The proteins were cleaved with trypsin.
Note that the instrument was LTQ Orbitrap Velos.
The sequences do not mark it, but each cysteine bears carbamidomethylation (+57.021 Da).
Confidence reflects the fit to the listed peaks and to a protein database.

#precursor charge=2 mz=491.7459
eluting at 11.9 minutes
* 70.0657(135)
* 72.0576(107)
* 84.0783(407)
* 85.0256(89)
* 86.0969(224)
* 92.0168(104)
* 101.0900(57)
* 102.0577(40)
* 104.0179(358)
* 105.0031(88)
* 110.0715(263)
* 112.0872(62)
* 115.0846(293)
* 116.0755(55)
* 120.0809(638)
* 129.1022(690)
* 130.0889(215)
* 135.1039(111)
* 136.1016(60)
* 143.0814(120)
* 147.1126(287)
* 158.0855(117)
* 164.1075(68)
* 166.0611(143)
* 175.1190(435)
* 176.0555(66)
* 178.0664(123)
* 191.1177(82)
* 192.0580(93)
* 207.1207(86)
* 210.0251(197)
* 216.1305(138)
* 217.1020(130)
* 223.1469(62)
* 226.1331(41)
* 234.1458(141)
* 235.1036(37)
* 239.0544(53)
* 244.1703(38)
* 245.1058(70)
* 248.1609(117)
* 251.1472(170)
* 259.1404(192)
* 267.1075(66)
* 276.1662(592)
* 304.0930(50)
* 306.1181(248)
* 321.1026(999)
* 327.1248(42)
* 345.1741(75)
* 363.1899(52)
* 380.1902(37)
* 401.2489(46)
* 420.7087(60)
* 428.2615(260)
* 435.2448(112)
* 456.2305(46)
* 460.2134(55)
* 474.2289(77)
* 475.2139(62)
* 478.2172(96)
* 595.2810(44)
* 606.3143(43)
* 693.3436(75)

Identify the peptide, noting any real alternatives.
1) AAFSKDESK | 99%

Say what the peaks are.
* 115.0846 = a2
* 120.0809 = immonium F
* 129.1022 = y1-H2O
* 143.0814 = b2
* 147.1126 = y1
* 216.1305 = y2-H2O
* 234.1458 = y2
* 345.1741 = y3-H2O
* 363.1899 = y3
* 420.7087 = y7++
* 456.2305 = y8++
* 478.2172 = y4
* 606.3143 = y5
* 693.3436 = y6

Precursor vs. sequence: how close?
Theory gives m/z 491.7456; the error is then +0.5 ppm.